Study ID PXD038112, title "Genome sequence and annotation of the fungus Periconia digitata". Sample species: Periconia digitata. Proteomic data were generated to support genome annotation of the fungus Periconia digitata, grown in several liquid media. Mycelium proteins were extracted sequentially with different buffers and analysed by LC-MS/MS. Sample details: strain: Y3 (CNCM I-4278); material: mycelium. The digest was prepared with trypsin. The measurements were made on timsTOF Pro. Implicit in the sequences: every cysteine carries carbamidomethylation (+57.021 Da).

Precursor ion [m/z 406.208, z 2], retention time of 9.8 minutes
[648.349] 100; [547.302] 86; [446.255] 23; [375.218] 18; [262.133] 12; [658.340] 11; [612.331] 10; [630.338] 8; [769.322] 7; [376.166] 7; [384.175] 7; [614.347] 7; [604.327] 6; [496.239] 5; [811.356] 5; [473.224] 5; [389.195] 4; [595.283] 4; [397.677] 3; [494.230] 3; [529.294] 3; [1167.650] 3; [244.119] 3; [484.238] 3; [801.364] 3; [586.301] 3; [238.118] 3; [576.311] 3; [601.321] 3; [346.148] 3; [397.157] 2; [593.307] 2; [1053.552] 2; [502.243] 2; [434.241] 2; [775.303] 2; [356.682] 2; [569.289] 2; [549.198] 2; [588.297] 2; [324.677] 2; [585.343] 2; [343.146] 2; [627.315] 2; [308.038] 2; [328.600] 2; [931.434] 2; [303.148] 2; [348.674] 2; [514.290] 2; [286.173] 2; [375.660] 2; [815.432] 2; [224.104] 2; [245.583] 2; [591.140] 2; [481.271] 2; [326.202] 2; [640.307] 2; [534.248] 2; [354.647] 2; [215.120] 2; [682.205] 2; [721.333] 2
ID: YTTALDK [fairly confident]
Monoisotopic mass: 810.4123 Da
Cleavages seen: 5 of 6
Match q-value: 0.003
Source protein: V-type proton ATPase catalytic subunit A (PDIGIT_LOCUS2931, A0A9W4XRC1)
Residues: 544-550
Protein's organism: Periconia digitata
Order not shown by the fragments: D6-K7
Ions assigned: 262.133 [y2+]; 375.218 [y3+]; 446.255 [y4+]; 547.302 [y5+]; 648.349 [y6+]; 324.677 [y6++]; 215.120 [y4-NH3++]; 529.294 [y5-H2O+]; 630.338 [y6-H2O+]; 286.173 [internal-TAL]